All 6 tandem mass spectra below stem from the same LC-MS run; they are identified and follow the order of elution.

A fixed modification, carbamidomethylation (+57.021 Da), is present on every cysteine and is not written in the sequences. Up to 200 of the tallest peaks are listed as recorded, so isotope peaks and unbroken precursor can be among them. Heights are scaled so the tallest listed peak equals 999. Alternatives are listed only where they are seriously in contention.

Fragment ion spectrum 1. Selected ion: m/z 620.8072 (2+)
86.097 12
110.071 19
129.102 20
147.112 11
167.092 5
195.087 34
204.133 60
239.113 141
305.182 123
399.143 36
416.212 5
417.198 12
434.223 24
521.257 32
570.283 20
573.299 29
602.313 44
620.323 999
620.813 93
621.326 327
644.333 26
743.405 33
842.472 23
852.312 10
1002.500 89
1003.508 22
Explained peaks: y1 +K at 147.11, y7 at 573.30, y8 +A at 644.33, y9 +V at 743.41, y10 +V at 842.47, y11 +C at 1002.50, y12^2 +H at 570.28, b2 +TH at 239.11, b3 +C at 399.14, y1-18 at 129.10, imm H at 110.07, y11 M+1 at 1003.51
Sequence: THCVVAGPGAGSK
Assignment confidence: 99%
Theoretical neutral mass: 1239.6030 Da
Precursor mass error: -2.5 ppm
Backbone bonds with an ion: 7 of 12
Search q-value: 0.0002
Protein: DNA ligase (ligA, Q88F25)

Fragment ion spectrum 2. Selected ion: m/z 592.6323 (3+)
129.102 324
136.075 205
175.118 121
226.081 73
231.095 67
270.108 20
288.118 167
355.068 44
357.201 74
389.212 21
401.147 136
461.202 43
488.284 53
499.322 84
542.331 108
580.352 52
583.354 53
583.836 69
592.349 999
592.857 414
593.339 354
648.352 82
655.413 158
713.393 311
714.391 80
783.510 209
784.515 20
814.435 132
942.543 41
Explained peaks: y1 +R at 175.12, y3 +VD at 389.21, y4 +V at 488.28, y6 +PQ at 713.39, y6^2 at 357.20, y7 +T at 814.44, y8 +K at 942.54, y10-18^2 at 583.84, y11-17^2 at 648.35, b2-18 at 226.08, imm Y at 136.08, y6 M+1 at 714.39
Sequence: ENGYQEIKTPQVVDR
Assignment confidence: 90%
Theoretical neutral mass: 1774.8850 Da
Precursor mass error: -5.6 ppm
Backbone bonds with an ion: 6 of 14
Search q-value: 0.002
Protein: Threonine--tRNA ligase (thrS, Q88K27)

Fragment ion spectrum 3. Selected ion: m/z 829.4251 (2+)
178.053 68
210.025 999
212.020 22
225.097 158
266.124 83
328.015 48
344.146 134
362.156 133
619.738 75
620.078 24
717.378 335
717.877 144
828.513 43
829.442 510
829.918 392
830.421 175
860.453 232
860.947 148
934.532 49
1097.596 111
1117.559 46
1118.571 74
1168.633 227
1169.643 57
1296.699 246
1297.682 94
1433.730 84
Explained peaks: y8 at 934.53, y9 +Y at 1097.60, y10 +A at 1168.63, y11 +Q at 1296.70, y12^2 +H at 717.38, b2 +SH at 225.10, b3 +H at 362.16, b3-18 at 344.15, int HQ at 266.12, y12^2 M+1 at 717.88, y10 M+1 at 1169.64
Sequence: SHHQAYAYLLTPTR
Assignment confidence: 90%
Theoretical neutral mass: 1656.8372 Da
Precursor mass error: -1.0 ppm
Backbone bonds with an ion: 5 of 13
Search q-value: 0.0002
Protein: Transcription-repair-coupling factor (mfd, Q88KZ1)

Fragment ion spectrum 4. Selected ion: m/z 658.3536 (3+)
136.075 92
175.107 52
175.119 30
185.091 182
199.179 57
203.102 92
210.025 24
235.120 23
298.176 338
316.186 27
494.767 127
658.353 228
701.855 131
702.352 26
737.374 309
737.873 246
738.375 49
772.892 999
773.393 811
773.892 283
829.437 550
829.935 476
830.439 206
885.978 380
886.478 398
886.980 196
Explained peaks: y1 +R at 175.12, y7^2 at 494.77, y11^2 at 701.86, y12^2 +A at 737.37, y13^2 +A at 772.89, y14^2 +I at 829.44, y15^2 +L at 885.98, b2 +TT at 203.10, b3 +L at 316.19, b2-18 at 185.09, b3-18 at 298.18, a2 at 175.11, parent^3 at 658.35, y11^2 M+1 at 702.35, y12^2 M+1 at 737.87, y12^2 M+2 at 738.38, y13^2 M+1 at 773.39, y13^2 M+2 at 773.89, y14^2 M+1 at 829.94, y14^2 M+2 at 830.44, y15^2 M+1 at 886.48, y15^2 M+2 at 886.98
Sequence: TTLIAAAEVDRLETWQR
Assignment confidence: 90%
Theoretical neutral mass: 1972.0378 Da
Precursor mass error: +0.6 ppm
Backbone bonds with an ion: 7 of 16
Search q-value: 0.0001
Protein: Fe-S-oxidoreductase (PP_5042, Q88CY7)

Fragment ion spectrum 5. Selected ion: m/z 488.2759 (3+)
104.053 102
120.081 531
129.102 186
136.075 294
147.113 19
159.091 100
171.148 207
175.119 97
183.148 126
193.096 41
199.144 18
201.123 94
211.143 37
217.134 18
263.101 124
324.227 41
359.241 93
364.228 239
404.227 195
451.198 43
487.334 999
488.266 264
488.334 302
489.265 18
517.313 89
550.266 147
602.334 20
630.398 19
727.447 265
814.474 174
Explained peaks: y1 +K at 147.11, y3 +WA at 404.23, y4 +L at 517.31, y5 +L at 630.40, y6 +P at 727.45, y6^2 at 364.23, y7 +S at 814.47, b2 +VV at 199.14, b5 +GYM at 550.27, y1-18 at 129.10, y2-17 at 201.12, a2 at 171.15, int PL-28 at 183.15, int PL at 211.14, int PLL at 324.23, int VGYM at 451.20, imm M at 104.05, imm Y at 136.08, imm W at 159.09
Sequence: VVGYMVSPLLWAK
Assignment confidence: 99%
Theoretical neutral mass: 1461.8054 Da
Precursor mass error: +0.3 ppm
Backbone bonds with an ion: 8 of 12
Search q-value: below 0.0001
Protein: DNA topoisomerase 1 (topA, Q88KZ9)

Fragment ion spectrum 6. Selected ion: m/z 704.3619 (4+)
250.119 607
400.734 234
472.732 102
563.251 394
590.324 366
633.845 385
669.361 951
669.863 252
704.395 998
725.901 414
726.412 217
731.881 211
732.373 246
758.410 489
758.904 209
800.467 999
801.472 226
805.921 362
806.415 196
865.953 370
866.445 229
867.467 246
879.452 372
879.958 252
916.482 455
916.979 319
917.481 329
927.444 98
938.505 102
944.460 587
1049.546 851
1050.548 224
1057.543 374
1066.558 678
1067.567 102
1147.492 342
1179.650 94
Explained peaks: y7 at 867.47, y8 +A at 938.51, y10 +GA at 1066.56, y11 +L at 1179.65, y11^2 at 590.32, y12^2 +S at 633.85, y13^2 +A at 669.36, y14^2 +L at 725.90, y15^2 +C at 805.92, y16^2 +F at 879.45, b4 at 563.25, b8 at 944.46, b8^2 at 472.73, b9 +L at 1057.54, y10-17 at 1049.55, b8-17 at 927.44, b15-18^2 at 865.95, y13^2 M+1 at 669.86, y15^2 M+1 at 806.42, y16^2 M+1 at 879.96, y10-17 M+1 at 1050.55, y10 M+1 at 1067.57
Sequence: YRDQPLNGLFCLASLGAAHEALLER
Assignment confidence: 90%
Theoretical neutral mass: 2813.4283 Da
Precursor mass error: -3.5 ppm
Backbone bonds with an ion: 11 of 24
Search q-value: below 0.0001
Protein: phosphoenolpyruvate--protein phosphotransferase (fruB, Q88PQ5)

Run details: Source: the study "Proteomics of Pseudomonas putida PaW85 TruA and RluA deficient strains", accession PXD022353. Taxon: Pseudomonas putida KT2440. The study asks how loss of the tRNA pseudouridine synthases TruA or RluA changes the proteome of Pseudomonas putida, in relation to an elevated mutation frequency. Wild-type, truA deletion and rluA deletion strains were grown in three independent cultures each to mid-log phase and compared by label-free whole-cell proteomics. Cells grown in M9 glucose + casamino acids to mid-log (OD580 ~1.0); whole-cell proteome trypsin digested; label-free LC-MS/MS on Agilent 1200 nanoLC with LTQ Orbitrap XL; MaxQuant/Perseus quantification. The sample: strain: PaW85 (KT2440 isogenic); material: whole cells; genotype: rluA deletion; medium: M9 glucose + casamino acids; time: mid-log phase. Proteolytic enzyme: trypsin. What were the spectra measured on? LTQ Orbitrap XL.